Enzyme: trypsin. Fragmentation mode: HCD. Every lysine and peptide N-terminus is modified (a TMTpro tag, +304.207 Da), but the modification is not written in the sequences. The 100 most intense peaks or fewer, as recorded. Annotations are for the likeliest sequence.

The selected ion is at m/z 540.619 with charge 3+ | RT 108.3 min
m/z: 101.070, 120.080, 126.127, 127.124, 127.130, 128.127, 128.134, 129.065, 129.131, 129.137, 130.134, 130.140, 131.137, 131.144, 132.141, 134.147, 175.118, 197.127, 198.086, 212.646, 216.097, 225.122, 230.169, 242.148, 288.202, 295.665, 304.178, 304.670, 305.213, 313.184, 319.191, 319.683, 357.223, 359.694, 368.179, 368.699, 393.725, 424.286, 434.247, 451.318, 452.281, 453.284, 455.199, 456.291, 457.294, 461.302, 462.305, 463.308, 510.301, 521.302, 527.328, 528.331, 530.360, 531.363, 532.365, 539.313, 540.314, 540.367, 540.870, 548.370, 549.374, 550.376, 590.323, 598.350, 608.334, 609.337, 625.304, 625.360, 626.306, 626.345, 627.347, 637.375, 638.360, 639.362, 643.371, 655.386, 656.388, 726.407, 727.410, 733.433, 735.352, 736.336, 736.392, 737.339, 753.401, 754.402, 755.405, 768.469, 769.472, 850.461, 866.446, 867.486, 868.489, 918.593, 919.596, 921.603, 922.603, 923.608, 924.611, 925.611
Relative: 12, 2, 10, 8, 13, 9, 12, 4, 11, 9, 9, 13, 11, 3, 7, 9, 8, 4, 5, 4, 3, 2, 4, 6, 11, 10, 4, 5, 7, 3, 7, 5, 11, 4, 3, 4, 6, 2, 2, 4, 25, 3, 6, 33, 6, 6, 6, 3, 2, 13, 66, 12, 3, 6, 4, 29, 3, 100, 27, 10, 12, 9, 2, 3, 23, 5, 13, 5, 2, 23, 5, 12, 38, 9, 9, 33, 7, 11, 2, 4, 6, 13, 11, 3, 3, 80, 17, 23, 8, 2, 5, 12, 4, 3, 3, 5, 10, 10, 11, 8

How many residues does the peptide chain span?
Length: 11 residues.

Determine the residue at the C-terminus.
Arginine, symbol R.

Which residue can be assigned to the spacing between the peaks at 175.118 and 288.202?
Gap 113.084: leucine or isoleucine (L/I), residue mass 113.084.

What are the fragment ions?
y1 +R 175.118
y2 +L 288.202
y3 +S[+79.9663] 455.199
y5 +AV 625.304
y7 +LQ 866.446
b1 +F 452.281
b3 +SS 626.345
b4 +Q 754.402
b5 +L 867.486
y3-H3PO4 357.223
y4-H3PO4 456.291
y5-H3PO4 527.328
y6-H3PO4 655.386
y6-H2O 735.352
y6-NH3 736.336
y6-H2O++ 368.179
y7-H3PO4 768.469
b2-H2O 521.302
b3-H2O 608.334
b4-H2O 736.392
b5-NH3 850.461
a1 424.286
a3 598.350
a4 726.407
internal-SQ-H2O 198.086
internal-SQ 216.097
internal-QL 242.148
internal-LQA 313.184
immonium Q 101.070
immonium F 120.080
tag ion 305.213
reporter 126.127
reporter 127.124
reporter 127.130
reporter 128.127
reporter 128.134
reporter 129.131
reporter 129.137
reporter 130.134
reporter 130.140
reporter 131.137
reporter 131.144
reporter 132.141
reporter 134.147
b1 isotope 453.284
y4-H3PO4 isotope 457.294
y5-H3PO4 isotope 528.331
b3-H2O isotope 609.337
y5 isotope 626.306
b3 isotope 627.347
y6-H3PO4 isotope 656.388
a4 isotope 727.410
y6-NH3 isotope 737.339
b4 isotope 755.405
y7-H3PO4 isotope 769.472
b5 isotope 868.489

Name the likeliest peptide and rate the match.
#1 FSSQLQAVS[+79.9663]LR: almost certain, 99%

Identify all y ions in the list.
y1, y2, y3, y5 and y7.

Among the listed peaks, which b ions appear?
b1, b3, b4 and b5.